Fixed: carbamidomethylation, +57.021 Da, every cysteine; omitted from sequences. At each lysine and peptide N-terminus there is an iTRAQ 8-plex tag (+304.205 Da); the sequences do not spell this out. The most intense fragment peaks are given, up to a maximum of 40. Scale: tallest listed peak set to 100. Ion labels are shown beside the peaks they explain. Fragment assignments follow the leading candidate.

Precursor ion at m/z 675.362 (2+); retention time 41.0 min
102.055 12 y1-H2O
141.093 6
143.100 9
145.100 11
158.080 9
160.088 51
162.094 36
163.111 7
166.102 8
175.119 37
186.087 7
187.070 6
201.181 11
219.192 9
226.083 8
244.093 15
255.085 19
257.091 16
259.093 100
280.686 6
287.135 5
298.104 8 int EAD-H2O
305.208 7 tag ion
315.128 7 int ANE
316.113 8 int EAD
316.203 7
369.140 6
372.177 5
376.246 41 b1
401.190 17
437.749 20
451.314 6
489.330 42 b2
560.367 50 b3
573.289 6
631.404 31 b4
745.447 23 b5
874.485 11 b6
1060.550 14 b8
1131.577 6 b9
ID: AIAANEADAVT, probability 0.99
PTMs: only the fixed ones | Chemical formula: C50[13C]7H96N15[15N]O21 | Matched intensity: 37% | Bond coverage: 8 of 10 | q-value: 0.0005 | Source protein: Serotransferrin (TF, P02787) | Position in protein: 70-80

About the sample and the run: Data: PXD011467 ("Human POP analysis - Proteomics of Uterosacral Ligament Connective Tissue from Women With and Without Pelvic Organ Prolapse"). The sample was sourced from Homo sapiens. Experimental condition: material: uterosacral ligament connective tissue. Peptides were produced with trypsin as the protease. Mass spectrometer used: Q Exactive.